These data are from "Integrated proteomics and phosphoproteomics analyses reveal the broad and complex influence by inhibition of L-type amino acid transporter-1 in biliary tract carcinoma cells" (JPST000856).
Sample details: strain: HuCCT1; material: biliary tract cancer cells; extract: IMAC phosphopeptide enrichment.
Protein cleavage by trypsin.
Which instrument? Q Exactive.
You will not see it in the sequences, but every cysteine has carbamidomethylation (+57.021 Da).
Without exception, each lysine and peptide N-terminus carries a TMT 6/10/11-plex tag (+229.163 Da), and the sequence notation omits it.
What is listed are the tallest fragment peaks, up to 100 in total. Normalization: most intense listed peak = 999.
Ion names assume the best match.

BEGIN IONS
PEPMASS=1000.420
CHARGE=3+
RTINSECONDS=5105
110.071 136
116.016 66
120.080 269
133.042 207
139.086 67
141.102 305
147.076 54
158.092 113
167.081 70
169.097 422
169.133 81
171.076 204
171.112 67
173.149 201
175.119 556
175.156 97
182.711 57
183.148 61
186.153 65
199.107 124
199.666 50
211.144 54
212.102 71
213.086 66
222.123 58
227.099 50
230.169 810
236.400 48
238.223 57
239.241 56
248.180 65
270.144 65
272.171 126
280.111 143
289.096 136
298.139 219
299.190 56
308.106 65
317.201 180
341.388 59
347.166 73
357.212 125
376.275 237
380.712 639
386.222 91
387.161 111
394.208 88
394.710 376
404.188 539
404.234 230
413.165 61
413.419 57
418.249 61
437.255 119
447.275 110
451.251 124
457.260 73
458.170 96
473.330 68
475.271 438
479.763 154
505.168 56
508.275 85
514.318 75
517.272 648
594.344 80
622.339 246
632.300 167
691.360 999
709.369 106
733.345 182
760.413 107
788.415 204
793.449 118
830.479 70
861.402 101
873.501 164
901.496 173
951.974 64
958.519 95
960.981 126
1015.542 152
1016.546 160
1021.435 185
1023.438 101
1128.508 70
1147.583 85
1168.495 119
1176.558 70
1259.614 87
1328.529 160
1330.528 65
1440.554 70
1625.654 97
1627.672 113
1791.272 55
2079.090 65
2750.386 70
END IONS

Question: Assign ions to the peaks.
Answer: 120.080 is imm(F), 133.042 is imm(C(cam)), 141.102 is int PA-CO, 158.092 is y1-NH3, 169.097 is int PA, 171.112 is int LG, 175.119 is y1, 183.148 is int PL-CO, 199.107 is int TP, 211.144 is int PL, 230.169 is tag ion, 270.144 is int TPA, 280.111 is int CF-CO, 289.096 is int CQ, 298.139 is int PAE, 308.106 is int CF, 317.201 is b1, 347.166 is y3, 386.222 is b2-H2O, 387.161 is y4-NH3, 404.188 is y4, 404.234 is b2, 447.275 is a3, 457.260 is b3-H2O, 458.170 is int PAEC, 475.271 is b3, 505.168 is int CQTD, 517.272 is y5, 594.344 is a4, 622.339 is b4, 632.300 is y6, 691.360 is b5-H3PO4, 733.345 is y7, 788.415 is b6-H3PO4, 861.402 is y8, 901.496 is b7-H3PO4, 958.519 is b8-H3PO4, 1015.542 is b9-H3PO4, 1016.546 is b9-H3PO4 13C, 1021.435 is y9, 1168.495 is y10, 1328.529 is y11, 1440.554 is y12-NH3, 1625.654 is y14

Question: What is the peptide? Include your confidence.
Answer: SSAFS(+79.97)PLGGCTPAECFCQTDIGGDR (prob. 0.99)

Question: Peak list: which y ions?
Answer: y1, y3, y4, y5, y6, y7, y8, y9, y10, y11 and y14.